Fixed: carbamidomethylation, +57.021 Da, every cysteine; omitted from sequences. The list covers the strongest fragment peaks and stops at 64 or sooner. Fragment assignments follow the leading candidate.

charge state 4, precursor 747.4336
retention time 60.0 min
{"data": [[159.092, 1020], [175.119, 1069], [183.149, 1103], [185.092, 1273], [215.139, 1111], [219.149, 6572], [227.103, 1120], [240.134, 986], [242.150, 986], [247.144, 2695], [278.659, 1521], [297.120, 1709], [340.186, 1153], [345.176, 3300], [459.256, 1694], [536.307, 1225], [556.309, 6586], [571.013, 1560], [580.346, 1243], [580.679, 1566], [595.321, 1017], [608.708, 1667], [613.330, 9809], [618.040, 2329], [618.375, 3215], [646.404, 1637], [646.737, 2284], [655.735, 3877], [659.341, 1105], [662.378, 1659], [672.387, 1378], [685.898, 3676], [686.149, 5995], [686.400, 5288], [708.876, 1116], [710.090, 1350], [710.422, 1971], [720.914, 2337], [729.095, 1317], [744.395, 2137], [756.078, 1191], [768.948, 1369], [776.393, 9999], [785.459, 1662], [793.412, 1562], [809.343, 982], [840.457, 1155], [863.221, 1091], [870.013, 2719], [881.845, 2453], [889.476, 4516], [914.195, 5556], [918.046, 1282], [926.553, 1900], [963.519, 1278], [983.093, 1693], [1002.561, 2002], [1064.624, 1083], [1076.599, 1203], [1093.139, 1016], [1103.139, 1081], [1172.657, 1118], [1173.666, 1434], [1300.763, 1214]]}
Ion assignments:
| m/z | ion |
|---|---|
| 219.15 | a2+ |
| 227.10 | internal PE |
| 242.15 | internal QL |
| 247.14 | b2+ |
| 278.66 | y6++ |
| 340.19 | internal PEL |
| 345.18 | y4-NH3+ |
| 459.26 | y5+ |
| 536.31 | internal PPELV |
| 556.31 | y6+ |
| 595.32 | y7-H2O+ |
| 613.33 | y7+ |
| 685.90 | y26++++ |
| 686.15 | y26++++ iso1 |
| 686.40 | y26++++ iso2 |
| 768.95 | y15++ |
| 776.39 | y8+ |
| 881.85 | y25+++ |
| 889.48 | y9+ |
| 914.20 | y26+++ |
| 918.05 | y18++ |
| 1002.56 | y10+ |
| 1103.14 | y21++ |
| 1172.66 | y12+ |
| 1173.67 | y12+ iso1 |
| 1300.76 | y13+ |
Call: VFPPELVEQLGIKHVKGILLYGPPGTGK
Confidence: strong
Molecular formula: C142H228N34O36
Calculated monoisotopic mass: 2985.7055 Da
Mass error: -0.1 ppm
Matched intensity: 58%
Source protein: Vesicle-fusing ATPase 2 (Nsf2, P54351)
Protein positions: 244-271
Taxon: Drosophila melanogaster
Residues whose order the peaks leave open: V1-F2, P4-V7, E8-L10, G11-K13, H14-V15, G17-I18, P24-K28

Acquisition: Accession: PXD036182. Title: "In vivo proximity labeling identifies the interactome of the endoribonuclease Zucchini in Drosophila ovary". Source species: Drosophila melanogaster. Conditions of this sample: material: ovary; genotype: transgenic Zucchini-TurboID; treatment: bait: Zucchini-TurboID; extract: streptavidin-enriched biotinylated peptides. The peptides come from proteins digested with trypsin. These are HCD spectra acquired on Orbitrap Eclipse.